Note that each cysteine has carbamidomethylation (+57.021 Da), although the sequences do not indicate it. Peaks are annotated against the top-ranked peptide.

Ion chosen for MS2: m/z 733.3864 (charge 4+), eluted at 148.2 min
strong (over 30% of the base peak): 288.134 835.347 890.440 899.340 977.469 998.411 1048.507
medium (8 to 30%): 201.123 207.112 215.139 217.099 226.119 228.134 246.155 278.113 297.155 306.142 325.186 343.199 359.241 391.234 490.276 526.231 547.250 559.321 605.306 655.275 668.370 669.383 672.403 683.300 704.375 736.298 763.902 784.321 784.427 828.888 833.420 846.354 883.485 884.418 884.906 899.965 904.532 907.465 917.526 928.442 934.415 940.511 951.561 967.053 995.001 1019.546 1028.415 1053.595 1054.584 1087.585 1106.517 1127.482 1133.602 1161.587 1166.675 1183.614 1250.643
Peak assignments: y7 = 899.34, y8 = 998.41, y7-CH4SO = 835.35, b17^2+ = 917.53, b10 = 1053.60, b9 = 940.51, y4 = 526.23, y8-CH4SO = 934.42, y5 = 655.28, y6 = 784.32, b8 = 883.49, b6 = 669.38, b7 = 784.43, b18^2+ = 967.05, b11 = 1166.68
Proposed peptide: LKQEGIDVGLINKPTLNVVDEEMM[Oxidation]TK
Confidence: 0.50
Alternatives: LKQEGIDVGLINKPTLNVVDEEM[Oxidation]MTK (prob. 0.35)
The site of the modification is ambiguous.
Neutral mass: 2929.516 Da

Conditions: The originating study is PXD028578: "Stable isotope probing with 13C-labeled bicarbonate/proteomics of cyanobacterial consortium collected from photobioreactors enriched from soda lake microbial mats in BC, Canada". Biological source: Phormidium sp. OSCR. Experimental condition: material: cell pellet; treatment: 13C-bicarbonate (2% 13C); setting: stirred photobioreactor, 16:8 h light:dark. For digestion, trypsin was used. Data were collected with HCD fragmentation on Q Exactive.